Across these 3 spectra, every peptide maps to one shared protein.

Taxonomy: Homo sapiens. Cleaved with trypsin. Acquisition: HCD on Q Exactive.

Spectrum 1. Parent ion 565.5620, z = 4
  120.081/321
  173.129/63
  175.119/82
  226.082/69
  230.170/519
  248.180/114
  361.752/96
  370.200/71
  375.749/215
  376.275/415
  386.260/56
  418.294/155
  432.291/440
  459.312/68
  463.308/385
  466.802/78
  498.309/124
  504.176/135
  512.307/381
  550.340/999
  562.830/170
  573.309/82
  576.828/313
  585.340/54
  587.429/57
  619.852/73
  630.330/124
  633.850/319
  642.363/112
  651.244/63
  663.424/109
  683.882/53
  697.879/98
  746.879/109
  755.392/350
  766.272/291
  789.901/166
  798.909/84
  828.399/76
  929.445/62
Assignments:
550.340: y3+
230.170: cleaved tag
432.291: b3++
376.275: y1+
463.308: y2+
512.307: b4++
755.392: b8++
633.850: b6++
576.828: b5++
375.749: b2++
789.901: b9-H2O++
746.879: b8-NH3++
663.424: y4+
697.879: b7++
798.909: b9++
828.399: y12-NH3++
587.429: b1+
Rank 1: [TMT6plex]-K[TMT6plex]YIC[Carbamidomethyl]ENQDSISSK[TMT6plex], 0.99

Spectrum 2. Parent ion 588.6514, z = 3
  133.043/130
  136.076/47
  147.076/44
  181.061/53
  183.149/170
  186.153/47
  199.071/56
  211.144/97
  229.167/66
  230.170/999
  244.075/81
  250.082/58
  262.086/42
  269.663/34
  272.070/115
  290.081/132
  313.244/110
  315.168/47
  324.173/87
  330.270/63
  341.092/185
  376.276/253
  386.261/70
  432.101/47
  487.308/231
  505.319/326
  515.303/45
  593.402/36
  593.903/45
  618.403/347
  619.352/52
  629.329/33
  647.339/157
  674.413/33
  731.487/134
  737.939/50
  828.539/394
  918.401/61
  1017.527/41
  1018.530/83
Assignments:
230.170: cleaved tag
828.539: y5+
618.403: y3+
505.319: y2+
376.276: y1+
487.308: y2-H2O+
183.149: int. PL-CO
647.339: int. C[Carbamidomethyl]EK[TMT6plex]
731.487: y4+
290.081: b2+
133.043: Imm-C(cam)
272.070: b2-H2O+
211.144: int. PL
918.401: b5-H2O+
737.939: y8++
432.101: b3-H2O+
593.903: y6++ isotope
262.086: a2+
593.402: y6++
629.329: int. C[Carbamidomethyl]EK[TMT6plex]-H2O
Rank 1: EC[Carbamidomethyl]C[Carbamidomethyl]EK[TMT6plex]PLLEK[TMT6plex], 0.99

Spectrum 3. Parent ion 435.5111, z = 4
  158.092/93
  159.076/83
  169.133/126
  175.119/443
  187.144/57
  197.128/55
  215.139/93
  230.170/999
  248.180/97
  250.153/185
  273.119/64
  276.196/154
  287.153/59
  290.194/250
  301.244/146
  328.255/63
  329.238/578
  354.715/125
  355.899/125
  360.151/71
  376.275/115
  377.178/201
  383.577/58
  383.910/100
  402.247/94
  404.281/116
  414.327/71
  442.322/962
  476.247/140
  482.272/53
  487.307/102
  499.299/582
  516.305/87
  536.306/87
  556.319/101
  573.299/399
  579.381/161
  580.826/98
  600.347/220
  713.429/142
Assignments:
230.170: cleaved tag
442.322: b2+
329.238: b1+
175.119: y1+
573.299: y5+
290.194: b3++
377.178: y3+
579.381: b3+
301.244: a1+
476.247: y4+
169.133: int. PV-CO
355.899: b5+++
354.715: b4++
487.307: int. EK[TMT6plex]
580.826: y8++
158.092: y1-NH3+
516.305: y7++
360.151: y3-NH3+
414.327: a2+
273.119: y2-NH3+
287.153: y5++
197.128: int. PV
Rank 1: [TMT6plex]-VLHEK[TMT6plex]TPVSDR, 0.99

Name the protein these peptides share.
Albumin (ALB, P02768).

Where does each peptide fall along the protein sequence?
KYICENQDSISSK (286-298), ECCEKPLLEK (301-310), VLHEKTPVSDR (486-496).

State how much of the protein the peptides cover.
34 of the 609 residues, or 6%.